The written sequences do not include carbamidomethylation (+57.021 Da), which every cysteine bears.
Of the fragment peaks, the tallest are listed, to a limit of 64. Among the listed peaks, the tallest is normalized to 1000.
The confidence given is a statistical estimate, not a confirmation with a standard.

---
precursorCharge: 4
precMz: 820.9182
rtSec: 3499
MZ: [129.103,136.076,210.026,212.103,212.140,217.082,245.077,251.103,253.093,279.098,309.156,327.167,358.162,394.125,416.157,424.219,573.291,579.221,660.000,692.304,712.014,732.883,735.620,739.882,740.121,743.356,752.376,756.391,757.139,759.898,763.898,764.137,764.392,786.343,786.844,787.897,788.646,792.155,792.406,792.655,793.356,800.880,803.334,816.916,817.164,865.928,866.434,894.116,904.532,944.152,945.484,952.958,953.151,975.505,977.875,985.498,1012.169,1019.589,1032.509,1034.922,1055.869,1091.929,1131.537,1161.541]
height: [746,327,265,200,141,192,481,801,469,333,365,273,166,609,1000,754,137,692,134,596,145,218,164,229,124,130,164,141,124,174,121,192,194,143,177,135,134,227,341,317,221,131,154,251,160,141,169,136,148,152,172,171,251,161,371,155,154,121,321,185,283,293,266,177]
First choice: DEIKSEDTKDDVKNLSSVEEPKKEIPPNP, probable
Intensity explained: 29% | Bonds covered: 10 of 28 | Residues the ladder does not order: D1-E2, K4-S5, E6-D10, D11-L15, V18-E20, P21-I25, P27-N28
Ion assignments:
mz,ion
327.167,y3
424.219,y4
1019.589,y9
759.898,y27++++
245.077,b2
358.162,b3
573.291,b5
1161.541,b10
865.928,b15++
952.958,b17++
1131.537,b20++
953.151,b25+++
985.498,b26+++
1055.869,b28+++
212.103,y2-H2O
309.156,y3-H2O
904.532,y8-H2O
743.356,b13-H2O++
800.880,b14-NH3++
217.082,a2
866.434,b15++ isotope

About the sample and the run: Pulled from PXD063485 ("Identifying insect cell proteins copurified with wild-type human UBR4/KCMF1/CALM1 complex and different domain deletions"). Sampled organism(s): Trichoplusia ni. Recorded for this sample: strain: High Five cells; material: purified recombinant human UBR4/KCMF1/CALM1 complex with copurified insect proteins; extract: HisTrap affinity and size-exclusion purification. The proteins were cleaved with Asp-N. The spectra come from Orbitrap Exploris 480, and fragmentation was by HCD.